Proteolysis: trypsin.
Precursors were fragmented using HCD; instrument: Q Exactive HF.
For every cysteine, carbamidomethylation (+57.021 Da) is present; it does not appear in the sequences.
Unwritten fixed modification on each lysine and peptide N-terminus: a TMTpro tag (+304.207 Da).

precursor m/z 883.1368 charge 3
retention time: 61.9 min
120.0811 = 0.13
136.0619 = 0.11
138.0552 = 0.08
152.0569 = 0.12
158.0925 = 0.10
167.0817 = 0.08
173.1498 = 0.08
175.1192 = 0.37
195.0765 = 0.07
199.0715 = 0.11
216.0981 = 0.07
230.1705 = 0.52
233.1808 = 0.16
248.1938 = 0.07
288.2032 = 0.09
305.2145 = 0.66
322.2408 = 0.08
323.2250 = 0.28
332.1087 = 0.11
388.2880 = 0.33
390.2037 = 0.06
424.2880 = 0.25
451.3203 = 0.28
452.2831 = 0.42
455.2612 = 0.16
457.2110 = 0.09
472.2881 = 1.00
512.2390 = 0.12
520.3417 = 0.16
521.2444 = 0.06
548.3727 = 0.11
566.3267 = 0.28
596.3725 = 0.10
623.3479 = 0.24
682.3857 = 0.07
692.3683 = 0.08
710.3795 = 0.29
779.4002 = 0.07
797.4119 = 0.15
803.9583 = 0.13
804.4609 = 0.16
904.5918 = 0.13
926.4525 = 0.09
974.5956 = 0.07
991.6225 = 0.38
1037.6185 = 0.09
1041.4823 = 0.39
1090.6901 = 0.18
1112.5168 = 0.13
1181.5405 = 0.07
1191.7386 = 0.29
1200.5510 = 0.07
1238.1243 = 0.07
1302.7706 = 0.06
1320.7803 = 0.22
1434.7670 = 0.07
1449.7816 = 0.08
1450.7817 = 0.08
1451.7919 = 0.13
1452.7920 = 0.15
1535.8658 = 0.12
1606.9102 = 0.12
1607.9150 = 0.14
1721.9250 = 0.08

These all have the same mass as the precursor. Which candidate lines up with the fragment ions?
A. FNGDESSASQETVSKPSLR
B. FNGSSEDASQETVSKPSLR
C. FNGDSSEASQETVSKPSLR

B
The number of matched b and y ions is 17 for A, 21 for B and 17 for C.

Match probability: 0.99
Annotated peaks: 175.1192 y1 | 288.2032 y2 | 472.2881 y4 | 904.5918 y5 | 991.6225 y6 | 1090.6901 y7 | 1191.7386 y8 | 596.3725 y8 2+ | 1320.7803 y9 | 1535.8658 y11 | 1606.9102 y12 | 803.9583 y12 2+ | 1721.9250 y13 | 452.2831 b1 | 566.3267 b2 | 623.3479 b3 | 710.3795 b4 | 797.4119 b5 | 926.4525 b6 | 1041.4823 b7 | 1112.5168 b8 | 158.0925 y1-NH3 | 455.2612 y4-NH3 | 974.5956 y6-NH3 | 1302.7706 y9-H2O | 692.3683 b4-H2O | 779.4002 b5-H2O | 1181.5405 b9-H2O | 424.2880 a1 | 682.3857 a4 | 216.0981 int SQ | 332.1087 int SED | 520.3417 int SK | 120.0811 immonium F | 305.2145 whole tag | 804.4609 y12 2+ iso1 | 1607.9150 y12 iso1